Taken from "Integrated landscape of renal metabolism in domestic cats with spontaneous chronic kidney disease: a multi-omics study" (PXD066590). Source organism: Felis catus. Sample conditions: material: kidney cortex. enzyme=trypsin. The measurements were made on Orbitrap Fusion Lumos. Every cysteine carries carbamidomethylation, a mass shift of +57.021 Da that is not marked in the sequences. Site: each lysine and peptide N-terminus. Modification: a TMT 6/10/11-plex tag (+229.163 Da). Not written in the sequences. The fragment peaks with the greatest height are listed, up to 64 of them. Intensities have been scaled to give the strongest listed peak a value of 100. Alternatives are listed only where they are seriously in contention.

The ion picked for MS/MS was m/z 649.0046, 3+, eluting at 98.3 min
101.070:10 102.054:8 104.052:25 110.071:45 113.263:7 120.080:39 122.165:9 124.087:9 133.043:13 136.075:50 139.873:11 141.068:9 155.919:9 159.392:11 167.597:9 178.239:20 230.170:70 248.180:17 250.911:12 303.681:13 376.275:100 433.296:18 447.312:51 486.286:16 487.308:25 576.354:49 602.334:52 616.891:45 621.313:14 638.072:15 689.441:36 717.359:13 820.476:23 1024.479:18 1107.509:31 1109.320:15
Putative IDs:
- SAVDYSDGTMLEAK [0.99]
PTMs: only the fixed ones
Elemental formula: C78[13C]8H139N17[15N]2O29S
Monoisotopic mass: 1943.9916 Da
Precursor mass error: +0.2 ppm
Matched intensity: 59%
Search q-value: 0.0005
Protein: cysteine--tRNA ligase (CARS2, A0ABI7WHH2)
Organism: Felis catus
Precursor neutral mass: 1943.992 Da
Residues whose order the peaks leave open: S1-V3, Y5-G8
Labelled peaks: 102.054: imm. E, 104.052: imm. M, 136.075: imm. Y, 230.170: intact tag, 376.275: y1, 447.312: y2, 487.308: b3, 576.354: y3, 602.334: b4, 689.441: y4, 820.476: y5, 1024.479: b8, 1107.509: b9-H2O